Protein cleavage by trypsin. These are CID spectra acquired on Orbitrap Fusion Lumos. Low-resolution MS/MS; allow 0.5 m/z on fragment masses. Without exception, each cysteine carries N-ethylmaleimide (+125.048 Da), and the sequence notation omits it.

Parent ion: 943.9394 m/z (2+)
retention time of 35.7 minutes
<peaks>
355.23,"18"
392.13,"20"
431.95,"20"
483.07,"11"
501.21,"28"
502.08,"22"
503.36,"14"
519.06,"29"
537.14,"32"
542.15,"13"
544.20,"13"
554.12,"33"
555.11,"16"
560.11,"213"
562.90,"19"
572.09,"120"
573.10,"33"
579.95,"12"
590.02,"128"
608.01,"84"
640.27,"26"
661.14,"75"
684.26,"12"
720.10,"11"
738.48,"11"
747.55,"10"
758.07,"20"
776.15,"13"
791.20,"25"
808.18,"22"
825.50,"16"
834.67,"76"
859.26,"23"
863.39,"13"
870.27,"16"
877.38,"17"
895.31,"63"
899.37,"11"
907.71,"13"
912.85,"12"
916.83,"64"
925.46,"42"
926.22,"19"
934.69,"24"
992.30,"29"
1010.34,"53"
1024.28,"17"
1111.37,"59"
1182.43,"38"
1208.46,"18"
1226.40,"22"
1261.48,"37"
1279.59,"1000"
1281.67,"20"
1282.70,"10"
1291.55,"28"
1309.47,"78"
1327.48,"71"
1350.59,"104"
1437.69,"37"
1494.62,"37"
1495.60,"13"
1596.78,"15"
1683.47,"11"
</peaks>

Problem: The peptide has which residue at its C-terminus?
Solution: Lysine (K).

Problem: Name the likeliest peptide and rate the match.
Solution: FASSGSAPATDSFTPATSGK
Confidence: 0.99
Competing matches: none in contention

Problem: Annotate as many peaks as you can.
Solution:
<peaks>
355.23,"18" [unknown]
392.13,"20" [y4]
431.95,"20" [unknown]
483.07,"11" [unknown]
501.21,"28" [unknown]
502.08,"22" [unknown]
503.36,"14" [unknown]
519.06,"29" [b6-H2O]
537.14,"32" [b6]
542.15,"13" [unknown]
544.20,"13" [unknown]
554.12,"33" [unknown]
555.11,"16" [unknown]
560.11,"213" [y6]
562.90,"19" [unknown]
572.09,"120" [unknown]
573.10,"33" [unknown]
579.95,"12" [unknown]
590.02,"128" [b7-H2O]
608.01,"84" [b7]
640.27,"26" [y13^2+]
661.14,"75" [y7]
684.26,"12" [unknown]
720.10,"11" [unknown]
738.48,"11" [unknown]
747.55,"10" [unknown]
758.07,"20" [unknown]
776.15,"13" [unknown]
791.20,"25" [unknown]
808.18,"22" [y8]
825.50,"16" [unknown]
834.67,"76" [y18^2+]
859.26,"23" [b10-H2O]
863.39,"13" [unknown]
870.27,"16" [unknown]
877.38,"17" [unknown]
895.31,"63" [y9]
899.37,"11" [unknown]
907.71,"13" [unknown]
912.85,"12" [unknown]
916.83,"64" [unknown]
925.46,"42" [unknown]
926.22,"19" [unknown]
934.69,"24" [unknown]
992.30,"29" [unknown]
1010.34,"53" [y10]
1024.28,"17" [unknown]
1111.37,"59" [y11]
1182.43,"38" [y12]
1208.46,"18" [unknown]
1226.40,"22" [b13]
1261.48,"37" [y13-H2O]
1279.59,"1000" [y13]
1281.67,"20" [unknown]
1282.70,"10" [unknown]
1291.55,"28" [unknown]
1309.47,"78" [b14-H2O]
1327.48,"71" [b14]
1350.59,"104" [y14]
1437.69,"37" [y15]
1494.62,"37" [y16]
1495.60,"13" [unknown]
1596.78,"15" [unknown]
1683.47,"11" [unknown]
</peaks>

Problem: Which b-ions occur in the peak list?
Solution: b6, b7, b13 and b14.

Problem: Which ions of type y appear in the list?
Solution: y4, y6, y7, y8, y9, y10, y11, y12, y13, y14, y15, y16 and y18.